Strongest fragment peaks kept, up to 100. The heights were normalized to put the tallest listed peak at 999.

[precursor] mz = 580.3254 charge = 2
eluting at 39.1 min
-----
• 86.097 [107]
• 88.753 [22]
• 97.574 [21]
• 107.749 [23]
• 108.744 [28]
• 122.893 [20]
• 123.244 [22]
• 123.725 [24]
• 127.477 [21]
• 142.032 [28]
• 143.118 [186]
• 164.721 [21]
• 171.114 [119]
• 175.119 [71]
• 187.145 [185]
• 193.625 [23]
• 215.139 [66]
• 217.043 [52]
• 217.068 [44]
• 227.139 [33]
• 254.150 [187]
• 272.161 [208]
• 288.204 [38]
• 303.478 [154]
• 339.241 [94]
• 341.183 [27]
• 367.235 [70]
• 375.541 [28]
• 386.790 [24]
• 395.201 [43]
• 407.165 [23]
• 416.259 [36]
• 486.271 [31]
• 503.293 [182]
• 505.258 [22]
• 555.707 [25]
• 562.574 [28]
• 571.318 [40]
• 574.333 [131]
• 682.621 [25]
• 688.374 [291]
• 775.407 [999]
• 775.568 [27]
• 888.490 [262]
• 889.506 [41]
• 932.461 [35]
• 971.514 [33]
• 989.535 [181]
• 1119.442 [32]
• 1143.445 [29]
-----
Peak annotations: 86.10 imm L/I; 143.12 a2; 171.11 b2; 175.12 y1; 187.15 internal LT-CO; 215.14 internal LT; 254.15 b3-H2O; 272.16 b3; 288.20 y2; 367.24 b4-H2O; 416.26 y3; 486.27 y4-NH3; 503.29 y4; 571.32 parent-H2O^2; 574.33 y5; 688.37 y6; 775.41 y7; 888.49 y8; 989.54 y9
Putative peptide: GLTLSNASQIR, high
Calculated monoisotopic mass: 1158.6357 Da
Precursor error: +0.5 ppm
Intensity explained: 76%
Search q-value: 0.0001
Taxon: Drosophila melanogaster
Measured neutral mass: 1158.636 Da
Stretches of unproven order: G1-L2

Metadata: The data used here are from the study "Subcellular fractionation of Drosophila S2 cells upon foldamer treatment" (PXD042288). The origin of the sample is Drosophila melanogaster. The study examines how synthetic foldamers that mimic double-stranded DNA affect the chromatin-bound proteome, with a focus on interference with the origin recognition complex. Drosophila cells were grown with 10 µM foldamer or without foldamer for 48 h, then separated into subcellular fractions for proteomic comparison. Conditions of this sample: material: cultured cells; medium: Schneider's Drosophila medium; time: 48 h. The peptides result from digestion with trypsin. Acquisition: HCD on Q Exactive HF.